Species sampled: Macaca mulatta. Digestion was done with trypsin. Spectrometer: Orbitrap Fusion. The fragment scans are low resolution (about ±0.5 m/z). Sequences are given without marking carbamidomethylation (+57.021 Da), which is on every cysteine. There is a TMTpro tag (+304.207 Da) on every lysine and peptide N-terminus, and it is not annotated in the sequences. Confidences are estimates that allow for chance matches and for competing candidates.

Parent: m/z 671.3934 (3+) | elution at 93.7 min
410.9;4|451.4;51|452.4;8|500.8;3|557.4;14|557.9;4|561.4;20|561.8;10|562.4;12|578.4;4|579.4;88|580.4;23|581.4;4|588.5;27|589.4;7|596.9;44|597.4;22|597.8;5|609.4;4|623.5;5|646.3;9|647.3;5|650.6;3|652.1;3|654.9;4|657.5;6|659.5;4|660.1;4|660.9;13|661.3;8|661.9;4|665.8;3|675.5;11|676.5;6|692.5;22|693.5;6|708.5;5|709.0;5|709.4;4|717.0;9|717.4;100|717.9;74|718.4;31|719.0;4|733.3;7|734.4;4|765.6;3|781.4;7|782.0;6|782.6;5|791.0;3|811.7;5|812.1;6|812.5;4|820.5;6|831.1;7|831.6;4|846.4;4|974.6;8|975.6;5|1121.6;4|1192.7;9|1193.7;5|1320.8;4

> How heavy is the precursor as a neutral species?
2011.158 Da, obtained as 3 × (m/z − 1.00728).

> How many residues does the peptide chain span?
13 residues in total.

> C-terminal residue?
K, that is, lysine.

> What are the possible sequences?
GLISPSDFAQLQK
Est. probability: 0.99
Competing matches: -

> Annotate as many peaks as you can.
y1 (451.4); y2 (579.4); y3 (692.5); y4 (820.5); b3 (588.5); b4 (675.5); b7 (974.6); b8 (1121.6); b9 (1192.7); b9²⁺ (596.9); b10 (1320.8); b11²⁺ (717.4); b4-H2O (657.5); b11-H2O²⁺ (708.5); b8²⁺ or y2-H2O (561.4); y1 M+1 (452.4); y2 M+1 (580.4); b3 M+1 (589.4); b4 M+1 (676.5); y3 M+1 (693.5); b7 M+1 (975.6); b9 M+1 (1193.7)

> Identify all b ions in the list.
b3, b4, b7, b8, b9, b10 and b11.